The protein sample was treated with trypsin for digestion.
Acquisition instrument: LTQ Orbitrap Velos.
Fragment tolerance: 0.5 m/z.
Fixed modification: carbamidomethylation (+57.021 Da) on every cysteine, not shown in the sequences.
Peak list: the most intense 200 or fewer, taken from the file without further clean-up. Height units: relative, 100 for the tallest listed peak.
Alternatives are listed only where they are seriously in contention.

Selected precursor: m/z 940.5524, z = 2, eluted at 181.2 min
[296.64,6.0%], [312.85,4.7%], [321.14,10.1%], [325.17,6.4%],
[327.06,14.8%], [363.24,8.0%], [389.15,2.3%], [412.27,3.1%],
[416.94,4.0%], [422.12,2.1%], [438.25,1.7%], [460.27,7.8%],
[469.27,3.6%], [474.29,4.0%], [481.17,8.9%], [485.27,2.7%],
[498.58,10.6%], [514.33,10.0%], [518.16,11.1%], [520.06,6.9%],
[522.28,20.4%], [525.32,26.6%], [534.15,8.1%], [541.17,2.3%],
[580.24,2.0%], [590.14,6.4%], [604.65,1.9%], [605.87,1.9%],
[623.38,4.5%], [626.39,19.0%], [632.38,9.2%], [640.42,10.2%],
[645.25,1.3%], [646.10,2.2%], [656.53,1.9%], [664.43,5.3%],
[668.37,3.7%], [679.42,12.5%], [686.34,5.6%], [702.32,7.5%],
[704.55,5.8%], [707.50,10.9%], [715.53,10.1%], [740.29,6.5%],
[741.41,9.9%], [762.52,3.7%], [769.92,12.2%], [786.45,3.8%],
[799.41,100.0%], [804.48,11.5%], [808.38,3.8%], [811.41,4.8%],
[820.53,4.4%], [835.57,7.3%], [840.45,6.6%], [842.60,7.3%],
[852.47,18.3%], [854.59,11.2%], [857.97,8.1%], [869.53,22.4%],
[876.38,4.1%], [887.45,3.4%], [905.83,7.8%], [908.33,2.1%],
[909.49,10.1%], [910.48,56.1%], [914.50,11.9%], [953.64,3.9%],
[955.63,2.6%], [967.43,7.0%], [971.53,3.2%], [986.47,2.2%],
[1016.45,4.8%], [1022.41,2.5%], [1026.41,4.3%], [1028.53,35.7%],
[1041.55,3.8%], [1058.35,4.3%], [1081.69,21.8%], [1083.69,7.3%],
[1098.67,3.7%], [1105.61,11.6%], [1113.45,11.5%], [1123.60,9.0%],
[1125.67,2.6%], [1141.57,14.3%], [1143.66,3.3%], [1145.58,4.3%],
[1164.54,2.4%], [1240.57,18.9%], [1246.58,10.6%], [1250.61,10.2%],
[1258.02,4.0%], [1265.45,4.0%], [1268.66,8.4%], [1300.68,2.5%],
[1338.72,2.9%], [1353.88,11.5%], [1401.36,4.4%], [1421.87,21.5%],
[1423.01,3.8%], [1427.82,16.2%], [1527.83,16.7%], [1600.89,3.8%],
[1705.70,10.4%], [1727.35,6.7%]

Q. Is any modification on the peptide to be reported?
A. No modifications to list.

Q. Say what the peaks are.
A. 460.27: y_4 | 702.32: y_6 +LE | 799.41: y_7 +P | 1028.53: y_9 +TQ | 1141.57: y_10 +L | 1240.57: y_11 +V | 525.32: b_6 | 640.42: b_7 +D | 852.47: b_9 +VL | 953.64: b_10 +T | 1081.69: b_11 +Q | 909.49: y_8-H2O | 910.48: y_8-NH3 | 1123.60: y_10-H2O | 1338.72: y_12-NH3 | 1600.89: b_16-H2O

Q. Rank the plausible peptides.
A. GLAIVADVLTQPLEVVSR (prob. 99%)